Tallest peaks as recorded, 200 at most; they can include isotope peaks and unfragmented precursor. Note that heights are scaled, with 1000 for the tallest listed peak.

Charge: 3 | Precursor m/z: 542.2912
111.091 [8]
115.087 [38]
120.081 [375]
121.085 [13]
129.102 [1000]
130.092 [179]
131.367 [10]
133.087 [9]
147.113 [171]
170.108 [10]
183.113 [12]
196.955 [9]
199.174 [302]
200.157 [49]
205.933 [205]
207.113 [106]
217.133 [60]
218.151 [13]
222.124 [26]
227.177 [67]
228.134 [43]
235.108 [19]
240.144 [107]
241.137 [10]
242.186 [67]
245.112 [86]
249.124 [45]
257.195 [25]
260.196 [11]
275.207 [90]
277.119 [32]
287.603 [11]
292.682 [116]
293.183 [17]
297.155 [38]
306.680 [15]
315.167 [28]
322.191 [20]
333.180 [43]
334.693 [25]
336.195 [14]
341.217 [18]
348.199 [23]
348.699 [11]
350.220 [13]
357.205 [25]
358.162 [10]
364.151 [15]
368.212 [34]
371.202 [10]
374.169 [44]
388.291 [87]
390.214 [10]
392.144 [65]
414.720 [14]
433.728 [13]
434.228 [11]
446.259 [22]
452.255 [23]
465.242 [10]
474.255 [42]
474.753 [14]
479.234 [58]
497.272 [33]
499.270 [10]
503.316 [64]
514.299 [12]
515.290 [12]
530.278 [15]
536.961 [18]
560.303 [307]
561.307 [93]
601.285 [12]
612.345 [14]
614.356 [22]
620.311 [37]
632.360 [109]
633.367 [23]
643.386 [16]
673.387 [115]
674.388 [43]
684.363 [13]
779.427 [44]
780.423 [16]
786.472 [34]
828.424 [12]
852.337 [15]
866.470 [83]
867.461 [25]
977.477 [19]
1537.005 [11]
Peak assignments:
y1	147.113
y2	275.207
y3	388.291
y4	503.316
y5	632.360
y6	779.427
y6++	390.214
y10++	620.311
y11++	684.363
y1-H2O	129.102
y2-H2O	257.195
y5-H2O	614.356
b5-H2O	612.345
b5-H2O++	306.680
b6-H2O++	371.202
b7-H2O	828.424
b7-H2O++	414.720
int(EDL)	358.162
int(FES)	364.151
int(PFE)	374.169
int(FED)	392.144
imm F	120.081
imm F iso1	121.085
y5 iso1	633.367
y6 iso1	780.423
Rank 1: EKKPFESFEDLKK
Match probability: 99%
Next best: none in contention
Mods: none
Calculated monoisotopic mass: 1623.8508 Da
Mass error: +0.6 ppm
Source protein: DUF655 domain-containing protein (PFDSM3638_09365, A0A5C0XXH2)
Order not shown by the fragments: E1-K2, P4-S7

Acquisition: Organism of origin: Pyrococcus furiosus. The sample: material: His-tag affinity eluate from cell lysate; genotype: His-tagged rpoD (RNA polymerase subunit D); treatment: pulldown bait: His-tagged RNA polymerase; time: 12 hours growth; medium: half-strength SME with yeast extract, peptone, pyruvate; setting: 95 °C, anaerobic. The digesting enzyme was trypsin. Analysis was carried out on Q Exactive HF.